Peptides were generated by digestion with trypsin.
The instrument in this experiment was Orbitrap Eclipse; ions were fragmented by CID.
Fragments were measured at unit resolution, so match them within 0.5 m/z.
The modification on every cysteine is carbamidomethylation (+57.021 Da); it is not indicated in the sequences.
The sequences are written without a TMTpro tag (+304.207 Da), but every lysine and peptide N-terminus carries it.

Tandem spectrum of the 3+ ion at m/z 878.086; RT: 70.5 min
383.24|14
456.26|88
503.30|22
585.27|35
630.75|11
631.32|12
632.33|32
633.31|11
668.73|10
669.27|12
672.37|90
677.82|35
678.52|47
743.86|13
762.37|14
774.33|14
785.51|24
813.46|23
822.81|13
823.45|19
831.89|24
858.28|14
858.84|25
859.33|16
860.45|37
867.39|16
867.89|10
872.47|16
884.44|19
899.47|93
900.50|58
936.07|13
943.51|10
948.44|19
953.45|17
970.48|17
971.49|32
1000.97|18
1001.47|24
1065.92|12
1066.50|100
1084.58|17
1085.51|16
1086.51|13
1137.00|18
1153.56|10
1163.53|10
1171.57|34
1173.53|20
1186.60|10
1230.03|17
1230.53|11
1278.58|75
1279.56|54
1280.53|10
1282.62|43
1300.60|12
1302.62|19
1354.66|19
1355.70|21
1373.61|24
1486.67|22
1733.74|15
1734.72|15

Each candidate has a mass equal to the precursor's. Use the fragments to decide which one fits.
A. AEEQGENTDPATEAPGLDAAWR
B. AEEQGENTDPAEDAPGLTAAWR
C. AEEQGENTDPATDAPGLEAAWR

Option C. How many b and y ions does each candidate match? 11 for A, 11 for B and 15 for C.

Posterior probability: 99%
Assignments: {"y4+": 503.30, "y5+": 632.33, "y5+ isotope": 633.31, "y13++": 677.82, "b4+": 762.37, "b12++": 774.33, "b13++": 831.89, "b14++": 867.39, "prec-H2O+++": 872.47, "y8+": 899.47, "y8+ isotope": 900.50, "y18++": 936.07, "b6+": 948.44, "y9-NH3+": 953.45, "y9+": 970.48, "b17++": 1000.97, "b18++": 1065.92, "b20++": 1137.00, "b8+": 1163.53, "y11+": 1186.60, "b21++": 1230.03, "b9+": 1278.58, "b9+ isotope": 1279.56, "y13+": 1354.66, "b14+": 1733.74, "b14+ isotope": 1734.72}